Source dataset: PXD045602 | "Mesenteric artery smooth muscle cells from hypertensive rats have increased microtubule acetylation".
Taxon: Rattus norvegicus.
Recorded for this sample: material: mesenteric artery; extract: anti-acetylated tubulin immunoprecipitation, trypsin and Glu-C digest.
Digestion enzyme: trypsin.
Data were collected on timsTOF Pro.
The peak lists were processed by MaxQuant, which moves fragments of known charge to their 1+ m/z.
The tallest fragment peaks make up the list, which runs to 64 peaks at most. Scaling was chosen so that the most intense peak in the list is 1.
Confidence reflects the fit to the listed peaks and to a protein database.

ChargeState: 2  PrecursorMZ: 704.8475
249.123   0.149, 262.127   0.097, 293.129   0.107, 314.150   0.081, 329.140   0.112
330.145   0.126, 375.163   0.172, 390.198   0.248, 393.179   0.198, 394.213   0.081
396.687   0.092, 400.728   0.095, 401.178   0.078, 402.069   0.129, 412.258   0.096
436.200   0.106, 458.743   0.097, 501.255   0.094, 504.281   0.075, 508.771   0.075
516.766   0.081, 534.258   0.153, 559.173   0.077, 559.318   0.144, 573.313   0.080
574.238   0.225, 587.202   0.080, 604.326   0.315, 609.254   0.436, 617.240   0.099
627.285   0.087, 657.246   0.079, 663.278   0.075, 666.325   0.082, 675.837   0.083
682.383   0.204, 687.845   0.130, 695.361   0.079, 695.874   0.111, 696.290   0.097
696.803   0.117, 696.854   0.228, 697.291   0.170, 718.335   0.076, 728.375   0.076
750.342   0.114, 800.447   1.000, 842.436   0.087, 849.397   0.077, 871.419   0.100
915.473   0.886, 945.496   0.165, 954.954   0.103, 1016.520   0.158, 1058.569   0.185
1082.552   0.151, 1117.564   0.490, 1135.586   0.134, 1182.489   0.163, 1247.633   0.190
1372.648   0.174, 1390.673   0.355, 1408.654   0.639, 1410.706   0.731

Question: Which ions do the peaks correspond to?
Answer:
- 390.198: y3
- 604.326: y5
- 800.447: y7
- 400.728: y7(2+)
- 915.473: y8
- 1016.520: y9
- 508.771: y9(2+)
- 1117.564: y10
- 393.179: b4
- 609.254: b6
- 375.163: b4-H2O

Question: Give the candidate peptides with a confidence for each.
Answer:
  SGFTTDPVTIENK, 0.99

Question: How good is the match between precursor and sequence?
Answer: m/z (calc) = 704.8514; error = -5.5 ppm.